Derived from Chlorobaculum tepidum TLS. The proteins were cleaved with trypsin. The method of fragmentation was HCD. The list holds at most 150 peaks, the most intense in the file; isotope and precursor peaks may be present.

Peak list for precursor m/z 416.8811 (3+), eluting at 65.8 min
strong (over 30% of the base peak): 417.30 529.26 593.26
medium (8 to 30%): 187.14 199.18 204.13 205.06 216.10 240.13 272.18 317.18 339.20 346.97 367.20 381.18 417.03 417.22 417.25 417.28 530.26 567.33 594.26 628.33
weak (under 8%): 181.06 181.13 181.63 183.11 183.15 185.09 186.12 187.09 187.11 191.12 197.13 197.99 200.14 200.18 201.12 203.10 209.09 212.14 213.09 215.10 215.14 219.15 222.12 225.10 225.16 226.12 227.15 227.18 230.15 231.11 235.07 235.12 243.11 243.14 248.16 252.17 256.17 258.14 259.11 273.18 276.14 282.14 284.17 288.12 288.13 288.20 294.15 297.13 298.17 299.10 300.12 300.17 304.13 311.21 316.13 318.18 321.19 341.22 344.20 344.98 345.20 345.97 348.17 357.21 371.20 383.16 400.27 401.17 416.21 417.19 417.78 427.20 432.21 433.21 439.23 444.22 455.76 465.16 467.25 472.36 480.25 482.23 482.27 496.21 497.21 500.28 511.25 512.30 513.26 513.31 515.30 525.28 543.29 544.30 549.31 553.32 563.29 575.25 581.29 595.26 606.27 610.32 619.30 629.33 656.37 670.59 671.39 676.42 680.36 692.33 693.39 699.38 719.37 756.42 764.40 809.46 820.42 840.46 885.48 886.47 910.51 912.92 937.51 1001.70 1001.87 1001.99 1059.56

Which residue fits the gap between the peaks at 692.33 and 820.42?
The separation is 128.09, consistent with lysine (K) at residue mass 128.09.

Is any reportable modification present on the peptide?
Yes. The peptide carries the following: oxidation on M9.

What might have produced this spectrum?
  LWEKVPDSM(ox)K 0.99

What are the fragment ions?
y2-CH4SO at 230.15, a2 at 272.18, a2+i at 273.18, y2-H2O at 276.14, y2 at 294.15, y5^2 at 297.13, b2 at 300.17, y3-CH4SO at 317.18, y3 at 381.18, y4-CH4SO at 432.21, y4-CH4SO+i at 433.21, y4 at 496.21, y5-CH4SO at 529.26, y5-CH4SO+i at 530.26, y5-H2O at 575.25, y5 at 593.26, y5+i at 594.26, y5+2i at 595.26, y6-CH4SO at 628.33, y6-CH4SO+i at 629.33, b5 at 656.37, y6 at 692.33, y7-CH4SO at 756.42, y7 at 820.42
Another precursor seems to contribute: LLLTNKPVSHK [z=3] - b2 at 227.18, y2 at 284.17, y3 at 371.20, y5 at 567.33, y7 at 809.46, y8 at 910.51